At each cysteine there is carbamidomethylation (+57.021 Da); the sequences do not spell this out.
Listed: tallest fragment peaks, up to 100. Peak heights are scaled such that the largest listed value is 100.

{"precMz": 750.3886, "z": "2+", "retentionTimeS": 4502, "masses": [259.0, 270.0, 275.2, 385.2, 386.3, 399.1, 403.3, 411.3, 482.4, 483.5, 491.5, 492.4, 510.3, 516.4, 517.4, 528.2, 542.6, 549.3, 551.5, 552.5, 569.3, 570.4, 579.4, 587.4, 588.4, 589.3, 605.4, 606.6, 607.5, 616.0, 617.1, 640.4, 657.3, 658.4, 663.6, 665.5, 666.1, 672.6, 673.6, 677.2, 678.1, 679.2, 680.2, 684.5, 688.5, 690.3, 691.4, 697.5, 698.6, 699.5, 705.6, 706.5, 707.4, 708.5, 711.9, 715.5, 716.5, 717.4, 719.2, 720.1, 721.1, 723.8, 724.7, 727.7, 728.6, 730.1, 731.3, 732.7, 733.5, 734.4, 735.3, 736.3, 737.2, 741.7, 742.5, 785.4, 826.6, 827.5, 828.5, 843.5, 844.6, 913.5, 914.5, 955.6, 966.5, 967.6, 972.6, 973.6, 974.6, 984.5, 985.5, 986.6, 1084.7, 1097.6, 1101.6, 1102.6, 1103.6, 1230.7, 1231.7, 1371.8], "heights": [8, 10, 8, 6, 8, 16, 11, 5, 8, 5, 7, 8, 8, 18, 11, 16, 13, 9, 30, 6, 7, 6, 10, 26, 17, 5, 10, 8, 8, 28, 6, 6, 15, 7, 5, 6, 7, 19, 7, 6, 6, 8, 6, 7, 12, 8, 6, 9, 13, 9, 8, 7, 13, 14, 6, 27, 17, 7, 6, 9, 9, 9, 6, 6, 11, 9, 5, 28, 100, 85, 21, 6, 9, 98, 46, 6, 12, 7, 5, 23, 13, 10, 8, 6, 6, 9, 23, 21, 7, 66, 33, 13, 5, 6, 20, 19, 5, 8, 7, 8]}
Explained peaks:
m/z 741.7: prec-H2O++
m/z 984.5: b8
m/z 985.5: b8 isotope
m/z 551.5: y9++
m/z 616.0: y10++
m/z 715.5: y6
m/z 587.4: y5
m/z 972.6: y8
m/z 843.5: y7
m/z 1101.6: y9
m/z 672.6: y11++
m/z 516.4: y4
m/z 399.1: b3
m/z 528.2: b4
m/z 657.3: b5
m/z 844.6: y7 isotope
m/z 403.3: y3
m/z 913.5: b7
m/z 697.5: y6-H2O
m/z 386.3: y3-NH3
m/z 275.2: y2
m/z 510.3: b4-H2O
m/z 1230.7: y10
m/z 1231.7: y10 isotope
m/z 658.4: b5 isotope
m/z 569.3: y5-H2O
m/z 785.4: b6
m/z 640.4: b5-NH3
m/z 385.2: y3-H2O
m/z 1097.6: b9
m/z 955.6: y8-NH3
m/z 966.5: b8-H2O
m/z 1084.7: y9-NH3
Peptide matches:
#1 (fo)-QLEEEQQALQKK, very likely
Mods: formylation on the N-terminus
Precursor mass error: -0.1 ppm
Source protein: Tropomyosin beta chain (TPM2, P07951)
Location: 38-49
Observed mass: 1498.763 Da

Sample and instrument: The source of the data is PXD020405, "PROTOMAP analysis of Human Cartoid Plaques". This one is from Homo sapiens. Protease for the digest: trypsin. Fragmentation type: CID. MS2 resolution: low (0.5 m/z tolerance).